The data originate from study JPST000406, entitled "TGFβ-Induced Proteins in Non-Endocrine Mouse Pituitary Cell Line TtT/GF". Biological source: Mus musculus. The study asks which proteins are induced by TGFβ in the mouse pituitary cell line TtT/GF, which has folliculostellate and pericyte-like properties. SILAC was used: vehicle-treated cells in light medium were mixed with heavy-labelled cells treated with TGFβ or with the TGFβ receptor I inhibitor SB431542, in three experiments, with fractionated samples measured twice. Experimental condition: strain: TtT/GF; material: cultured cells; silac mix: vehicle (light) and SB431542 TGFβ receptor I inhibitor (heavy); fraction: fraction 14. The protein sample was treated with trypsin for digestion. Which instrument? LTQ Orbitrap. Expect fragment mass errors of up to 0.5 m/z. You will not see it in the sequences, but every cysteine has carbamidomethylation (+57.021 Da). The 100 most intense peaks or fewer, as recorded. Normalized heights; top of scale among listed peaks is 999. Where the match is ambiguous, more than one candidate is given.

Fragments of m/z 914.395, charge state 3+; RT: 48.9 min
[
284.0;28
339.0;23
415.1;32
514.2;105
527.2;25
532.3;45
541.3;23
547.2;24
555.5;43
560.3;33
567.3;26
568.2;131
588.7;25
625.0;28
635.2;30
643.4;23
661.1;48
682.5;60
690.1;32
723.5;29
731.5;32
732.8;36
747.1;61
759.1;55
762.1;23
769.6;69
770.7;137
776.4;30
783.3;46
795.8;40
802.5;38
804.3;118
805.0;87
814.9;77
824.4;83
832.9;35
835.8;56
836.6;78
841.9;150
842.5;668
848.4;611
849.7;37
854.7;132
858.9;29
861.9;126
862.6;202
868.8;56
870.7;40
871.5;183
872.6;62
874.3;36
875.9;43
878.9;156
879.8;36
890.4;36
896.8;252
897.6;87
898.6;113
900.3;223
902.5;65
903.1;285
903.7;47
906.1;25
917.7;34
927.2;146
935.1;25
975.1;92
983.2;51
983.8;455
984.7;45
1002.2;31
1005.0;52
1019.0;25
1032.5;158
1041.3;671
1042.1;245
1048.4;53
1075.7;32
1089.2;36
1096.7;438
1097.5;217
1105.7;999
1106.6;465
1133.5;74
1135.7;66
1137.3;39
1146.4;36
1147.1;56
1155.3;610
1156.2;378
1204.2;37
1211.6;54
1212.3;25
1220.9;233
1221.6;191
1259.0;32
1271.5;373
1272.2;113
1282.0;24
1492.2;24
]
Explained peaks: 1105.7 [y18(2+)], 1041.3 [y17(2+)], 1155.3 [y19(2+)], 983.8 [y16(2+)], 1271.5 [y21(2+)], 1220.9 [y20(2+)], 770.7 [y19(3+)], 854.7 [b22(3+)], 861.9 [y14(2+)], 804.3 [y13(2+)], 1272.2 [b22-18(2+)], 514.2 [b5-18], 824.4 [b15-18(2+)], 1133.5 [y9], 532.3 [b5], 890.4 [b8], 776.4 [b7]
Best hit: SLTMVEDNEDDDEDGEELLHHHR(+6)
Estimated confidence: 99%
Formula: C104[13C]6H167N33O47S
Theoretical neutral mass: 2740.1614 Da
Backbone bonds with an ion: 11 of 22
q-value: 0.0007
Order not shown by the fragments: S1-L2, D11-D14, G15-H22